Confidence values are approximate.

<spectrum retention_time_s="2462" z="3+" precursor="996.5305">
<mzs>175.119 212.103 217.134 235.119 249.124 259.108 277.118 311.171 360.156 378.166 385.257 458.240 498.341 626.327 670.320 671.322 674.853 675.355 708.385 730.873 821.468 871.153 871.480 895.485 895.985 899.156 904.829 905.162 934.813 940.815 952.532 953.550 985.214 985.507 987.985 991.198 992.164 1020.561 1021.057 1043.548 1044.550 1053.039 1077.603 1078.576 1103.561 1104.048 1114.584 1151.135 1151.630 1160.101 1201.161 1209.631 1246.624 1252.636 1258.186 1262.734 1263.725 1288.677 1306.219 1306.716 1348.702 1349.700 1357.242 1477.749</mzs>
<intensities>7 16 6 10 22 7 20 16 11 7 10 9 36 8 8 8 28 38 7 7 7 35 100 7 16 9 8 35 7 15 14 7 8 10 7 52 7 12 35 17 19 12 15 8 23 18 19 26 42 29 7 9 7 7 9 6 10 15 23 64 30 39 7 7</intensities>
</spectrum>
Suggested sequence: EFTPNVFIHISLLQPHASTQNDLPIR
Conf.: probable
Elemental formula: C136H211N37O39 | Intensity explained: 33% | Cleavages seen: 11 of 25 | Species: Cellulophaga lytica | Observed mass: 2986.570 Da
Fragment ions:
ion	m/z
y1	175.119
y3	385.257
y4	498.341
y9	1043.548
y10	1114.584
y11^2	626.327
y12	1348.702
y12^2	674.853
y16^2	895.485
y18^2	1020.561
b2	277.118
b3	378.166
b2-H2O	259.108
b3-H2O	360.156
b6-H2O	670.320
a2	249.124
internal PNV	311.171
internal PNVF	458.240
internal PNVFIH	708.385
y12^2 13C	675.355
y9 13C	1044.550
y12 13C	1349.700

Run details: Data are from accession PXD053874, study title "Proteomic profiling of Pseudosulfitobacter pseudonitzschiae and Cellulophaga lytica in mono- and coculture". The study covers Cellulophaga lytica and Pseudosulfitobacter pseudonitzschiae. Conditions of this sample: material: cells from agar colonies; medium: RMAR agar (1.2% agar). Enzyme: trypsin. Acquisition: HCD on Orbitrap Exploris 480.